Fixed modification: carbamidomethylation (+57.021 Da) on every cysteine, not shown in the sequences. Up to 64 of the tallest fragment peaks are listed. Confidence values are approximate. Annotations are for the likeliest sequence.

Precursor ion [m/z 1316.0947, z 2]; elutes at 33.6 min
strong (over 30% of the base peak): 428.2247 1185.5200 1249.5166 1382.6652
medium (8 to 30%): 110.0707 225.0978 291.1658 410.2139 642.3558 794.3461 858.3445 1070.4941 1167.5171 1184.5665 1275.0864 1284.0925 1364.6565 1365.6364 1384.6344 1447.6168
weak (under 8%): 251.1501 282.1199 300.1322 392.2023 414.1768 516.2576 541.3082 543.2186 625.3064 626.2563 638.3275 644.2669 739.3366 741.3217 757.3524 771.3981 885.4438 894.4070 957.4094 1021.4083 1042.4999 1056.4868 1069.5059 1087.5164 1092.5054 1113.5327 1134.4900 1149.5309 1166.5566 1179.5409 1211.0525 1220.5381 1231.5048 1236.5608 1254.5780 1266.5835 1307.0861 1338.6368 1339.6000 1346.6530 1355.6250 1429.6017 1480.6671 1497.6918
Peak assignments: {"291.1658": "y3 +SGK", "428.2247": "y4 +H", "541.3082": "y5 +I", "642.3558": "y6 +T", "771.3981": "y7 +E", "885.4438": "y8 +N", "1087.5164": "y9 +W[Oxidation]", "1184.5665": "y10 +P", "1382.6652": "y12 +PT", "1497.6918": "y13 +D", "858.3445": "b6", "1021.4083": "b7 +Y", "1134.4900": "b8 +I", "1249.5166": "b9 +D", "1447.6168": "b11 +PT", "410.2139": "y4-H2O", "1069.5059": "y9-H2O", "1070.4941": "y9-NH3", "1166.5566": "y10-H2O", "1364.6565": "y12-H2O", "1365.6364": "y12-NH3", "1480.6671": "y13-NH3", "516.2576": "b4-CH4SO", "794.3461": "b6-CH4SO", "957.4094": "b7-CH4SO", "1185.5200": "b9-CH4SO", "1231.5048": "b9-H2O", "1429.6017": "b11-H2O", "1284.0925": "prec-CH4SO++", "1307.0861": "prec-H2O++", "225.0978": "internal-HS", "251.1501": "internal-IH", "282.1199": "internal-HSG", "300.1322": "internal-PW[Oxidation]", "414.1768": "internal-PW[Oxidation]N", "543.2186": "internal-PW[Oxidation]NE", "644.2669": "internal-PW[Oxidation]NET", "741.3217": "internal-PTPW[Oxidation]NE", "757.3524": "internal-PW[Oxidation]NETI", "110.0707": "imm. H"}
Interpretation: EFM[Oxidation]RYDYIDPTPW[Oxidation]NETIHSGK
Conf.: 90%
Next best: none
Formula: C118H167N29O38S; Calculated mass: 2630.1748 Da; Error: +0.0 ppm; Intensity explained: 82%; Precursor neutral mass: 2630.175 Da

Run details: organism=Prevotella intermedia ATCC 25611 = DSM 20706. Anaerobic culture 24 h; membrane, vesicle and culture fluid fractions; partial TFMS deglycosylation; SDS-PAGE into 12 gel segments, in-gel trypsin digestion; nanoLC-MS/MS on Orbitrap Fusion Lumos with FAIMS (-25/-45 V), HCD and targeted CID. Recorded for this sample: strain: ATCC 25611; medium: brain-heart infusion and tryptic soy broth with hemin, vitamin K and cysteine; time: 24 h growth. The protein sample was treated with trypsin for digestion. MS instrument: Orbitrap Fusion Lumos.